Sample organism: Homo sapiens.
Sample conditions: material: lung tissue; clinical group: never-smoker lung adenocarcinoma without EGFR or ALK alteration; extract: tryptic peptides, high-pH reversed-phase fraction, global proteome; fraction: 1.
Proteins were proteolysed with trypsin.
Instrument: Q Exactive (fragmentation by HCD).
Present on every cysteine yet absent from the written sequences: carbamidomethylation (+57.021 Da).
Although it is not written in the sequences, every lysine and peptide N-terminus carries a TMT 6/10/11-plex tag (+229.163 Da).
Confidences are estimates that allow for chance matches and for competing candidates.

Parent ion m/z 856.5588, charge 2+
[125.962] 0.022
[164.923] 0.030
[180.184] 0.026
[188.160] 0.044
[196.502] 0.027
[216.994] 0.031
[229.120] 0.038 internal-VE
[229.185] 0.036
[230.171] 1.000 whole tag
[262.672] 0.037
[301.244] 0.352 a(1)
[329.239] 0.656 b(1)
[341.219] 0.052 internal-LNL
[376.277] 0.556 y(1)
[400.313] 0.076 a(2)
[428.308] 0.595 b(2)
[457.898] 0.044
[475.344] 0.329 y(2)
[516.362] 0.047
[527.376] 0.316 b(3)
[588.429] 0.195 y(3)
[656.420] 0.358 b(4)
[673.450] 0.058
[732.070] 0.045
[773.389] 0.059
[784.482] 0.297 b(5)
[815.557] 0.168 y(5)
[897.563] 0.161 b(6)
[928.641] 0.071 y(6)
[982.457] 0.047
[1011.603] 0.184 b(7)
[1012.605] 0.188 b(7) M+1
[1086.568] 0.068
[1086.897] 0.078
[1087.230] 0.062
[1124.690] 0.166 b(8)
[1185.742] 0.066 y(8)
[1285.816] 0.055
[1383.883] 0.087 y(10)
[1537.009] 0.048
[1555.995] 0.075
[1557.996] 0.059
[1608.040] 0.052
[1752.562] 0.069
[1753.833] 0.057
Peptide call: VVVEQLNLLVK (99%)
PTMs: only the fixed ones; Chemical formula: C74[13C]8H144N16[15N]2O20; Precursor mass error: +1.0 ppm; Share of listed intensity explained: 83%; Bonds covered: 10 of 10; Protein's organism: Homo sapiens; Order taken from the database: none